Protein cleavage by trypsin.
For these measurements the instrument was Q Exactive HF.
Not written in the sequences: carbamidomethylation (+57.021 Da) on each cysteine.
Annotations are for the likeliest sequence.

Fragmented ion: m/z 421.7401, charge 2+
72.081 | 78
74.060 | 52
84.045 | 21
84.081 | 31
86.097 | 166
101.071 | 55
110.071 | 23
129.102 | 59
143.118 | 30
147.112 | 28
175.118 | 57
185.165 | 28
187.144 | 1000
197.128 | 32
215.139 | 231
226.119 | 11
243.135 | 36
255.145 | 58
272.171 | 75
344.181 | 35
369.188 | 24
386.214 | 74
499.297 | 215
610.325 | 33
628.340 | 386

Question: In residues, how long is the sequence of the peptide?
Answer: The peptide has 7 residues.

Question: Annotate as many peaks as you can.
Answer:
a1: 74.060
E-H2O immonium: 84.045
L/I immonium: 86.097
y1: 175.118
a2: 187.144
b2-H2O: 197.128
b2: 215.139
int. LE: 243.135
y2-NH3: 255.145
y2: 272.171
b3: 344.181
y3-NH3: 369.188
y3: 386.214
y4: 499.297
y5-H2O: 610.325
y5: 628.340

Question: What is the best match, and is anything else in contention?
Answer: TLEINPR (99%)